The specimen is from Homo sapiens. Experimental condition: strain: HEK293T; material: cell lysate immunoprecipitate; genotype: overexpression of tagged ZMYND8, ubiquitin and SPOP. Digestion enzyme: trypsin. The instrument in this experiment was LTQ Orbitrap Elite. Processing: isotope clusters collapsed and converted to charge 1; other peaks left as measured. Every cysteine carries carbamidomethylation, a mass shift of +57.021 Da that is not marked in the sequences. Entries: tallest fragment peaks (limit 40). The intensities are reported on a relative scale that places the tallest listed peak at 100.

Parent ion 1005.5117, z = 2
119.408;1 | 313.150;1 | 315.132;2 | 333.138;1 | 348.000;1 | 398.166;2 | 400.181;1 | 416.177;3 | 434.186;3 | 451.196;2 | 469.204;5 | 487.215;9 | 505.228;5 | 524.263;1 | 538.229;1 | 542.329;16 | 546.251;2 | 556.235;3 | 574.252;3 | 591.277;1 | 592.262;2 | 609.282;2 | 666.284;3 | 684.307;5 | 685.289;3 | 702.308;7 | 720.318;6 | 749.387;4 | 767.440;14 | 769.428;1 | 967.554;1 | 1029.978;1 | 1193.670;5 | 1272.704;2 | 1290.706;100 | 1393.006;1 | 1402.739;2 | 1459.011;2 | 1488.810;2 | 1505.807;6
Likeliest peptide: SSSATASQPPESLPQPGLQK (good)
Molecular formula: C85H140N24O32
Monoisotopic mass: 2009.0065 Da
Explained intensity: 80%
Backbone bonds with an ion: 9 of 19
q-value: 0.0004
Protein match: Protein PRRC2B (PRRC2B, Q5JSZ5)
Protein's organism: Homo sapiens
Peak annotations:
119.408;1 = unknown | 313.150;1 = SQP internal | 315.132;2 = b4-H2O | 333.138;1 = b4 | 348.000;1 = unknown | 398.166;2 = unknown | 400.181;1 = unknown | 416.177;3 = b5-H2O | 434.186;3 = b5 | 451.196;2 = unknown | 469.204;5 = unknown | 487.215;9 = b6-H2O | 505.228;5 = b6 | 524.263;1 = unknown | 538.229;1 = unknown | 542.329;16 = y5 | 546.251;2 = unknown | 556.235;3 = unknown | 574.252;3 = b7-H2O | 591.277;1 = unknown | 592.262;2 = b7 | 609.282;2 = unknown | 666.284;3 = unknown | 684.307;5 = unknown | 685.289;3 = unknown | 702.308;7 = b8-H2O | 720.318;6 = b8 | 749.387;4 = unknown | 767.440;14 = y7 | 769.428;1 = unknown | 967.554;1 = y9 | 1029.978;1 = unknown | 1193.670;5 = y11 | 1272.704;2 = y12-H2O | 1290.706;100 = y12 | 1393.006;1 = unknown | 1402.739;2 = unknown | 1459.011;2 = unknown | 1488.810;2 = unknown | 1505.807;6 = y14